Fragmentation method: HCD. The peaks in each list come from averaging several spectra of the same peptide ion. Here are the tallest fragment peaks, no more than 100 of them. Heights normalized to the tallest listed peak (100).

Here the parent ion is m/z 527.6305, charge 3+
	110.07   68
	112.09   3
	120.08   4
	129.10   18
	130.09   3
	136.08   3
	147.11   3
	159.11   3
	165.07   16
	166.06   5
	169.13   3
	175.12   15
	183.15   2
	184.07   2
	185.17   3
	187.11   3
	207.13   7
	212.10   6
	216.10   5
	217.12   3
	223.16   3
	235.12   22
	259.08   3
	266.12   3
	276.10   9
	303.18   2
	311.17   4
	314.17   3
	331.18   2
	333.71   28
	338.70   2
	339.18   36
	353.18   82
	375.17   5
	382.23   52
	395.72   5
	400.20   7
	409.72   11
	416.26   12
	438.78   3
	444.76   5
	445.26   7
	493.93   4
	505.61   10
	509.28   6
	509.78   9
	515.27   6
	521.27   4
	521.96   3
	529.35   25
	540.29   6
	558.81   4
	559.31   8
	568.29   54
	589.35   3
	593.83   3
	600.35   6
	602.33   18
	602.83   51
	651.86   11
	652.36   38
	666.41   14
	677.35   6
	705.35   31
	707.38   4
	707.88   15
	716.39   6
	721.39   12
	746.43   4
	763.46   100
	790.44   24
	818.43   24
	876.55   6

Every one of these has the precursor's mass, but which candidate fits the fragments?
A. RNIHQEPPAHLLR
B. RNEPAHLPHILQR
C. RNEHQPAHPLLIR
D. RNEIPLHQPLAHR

B; RNEPAHLPHILQR.

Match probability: 99%
Peak assignments: 110.07 -> H immonium, 112.09 -> R-NH3 immonium, 175.12 -> y1, 207.13 -> int PH-CO, 235.12 -> int PH, 303.18 -> y2, 333.71 -> y5++, 353.18 -> b6++, 382.23 -> y6++, 400.20 -> b3, 409.72 -> b7++, 416.26 -> y3, 438.78 -> y7++, 521.96 -> precursor-NH3+++, 529.35 -> y4, 540.29 -> a5, 568.29 -> b5, 589.35 -> int PHILQ, 666.41 -> y5, 677.35 -> a6, 705.35 -> b6, 746.43 -> y6-NH3, 763.46 -> y6, 790.44 -> a7, 818.43 -> b7, 876.55 -> y7